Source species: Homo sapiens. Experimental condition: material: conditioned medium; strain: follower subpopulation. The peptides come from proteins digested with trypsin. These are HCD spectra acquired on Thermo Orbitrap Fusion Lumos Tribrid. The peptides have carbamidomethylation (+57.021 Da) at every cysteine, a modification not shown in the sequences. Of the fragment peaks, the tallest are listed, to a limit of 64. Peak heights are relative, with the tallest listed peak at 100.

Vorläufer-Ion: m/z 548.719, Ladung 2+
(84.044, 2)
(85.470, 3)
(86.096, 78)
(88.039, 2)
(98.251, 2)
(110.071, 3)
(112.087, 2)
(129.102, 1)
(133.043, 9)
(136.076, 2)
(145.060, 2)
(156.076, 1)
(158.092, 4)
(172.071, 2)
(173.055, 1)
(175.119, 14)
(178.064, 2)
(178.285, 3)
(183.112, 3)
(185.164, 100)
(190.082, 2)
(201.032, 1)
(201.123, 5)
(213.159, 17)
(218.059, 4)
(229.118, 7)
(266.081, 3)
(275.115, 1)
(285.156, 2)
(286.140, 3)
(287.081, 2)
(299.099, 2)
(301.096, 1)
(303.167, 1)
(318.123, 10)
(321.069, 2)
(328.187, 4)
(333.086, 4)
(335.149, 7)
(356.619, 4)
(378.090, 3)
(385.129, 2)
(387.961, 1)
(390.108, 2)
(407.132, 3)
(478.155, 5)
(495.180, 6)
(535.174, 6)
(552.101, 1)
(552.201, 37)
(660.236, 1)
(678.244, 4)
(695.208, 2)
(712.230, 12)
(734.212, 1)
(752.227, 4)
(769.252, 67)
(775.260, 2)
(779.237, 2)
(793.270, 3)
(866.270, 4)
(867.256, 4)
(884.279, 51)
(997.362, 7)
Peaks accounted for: 175.119: y1 +R, 335.149: y2 +C, 495.180: y3 +C, 552.201: y4 +G, 712.230: y5 +C, 356.619: y5(2+), 769.252: y6 +G, 385.129: y6(2+), 884.279: y7 +D, 997.362: y8 +L, 213.159: b2 +VL, 328.187: b3 +D, 158.092: y1-17, 318.123: y2-17, 478.155: y3-17, 535.174: y4-17, 695.208: y5-17, 752.227: y6-17, 866.270: y7-18, 867.256: y7-17, 185.164: a2, 145.060: internal DG-28, 173.055: internal DG, 201.123: internal LD-28, 218.059: internal GC, 229.118: internal LD, 286.140: internal LDG, 321.069: internal CC, 333.086: internal DGC, 378.090: internal CGC, 390.108: internal DGCG, 86.096: immonium L/I, 88.039: immonium D, 112.087: immonium R-17, 133.043: immonium C(cam)
First choice: VLDGCGCCR (high, 99%)
Elemental formula: C40H69N15O15S3
Calculated mass: 1095.4260 Da
Bond coverage: 8 of 8
Order not fixed by the main ion series: none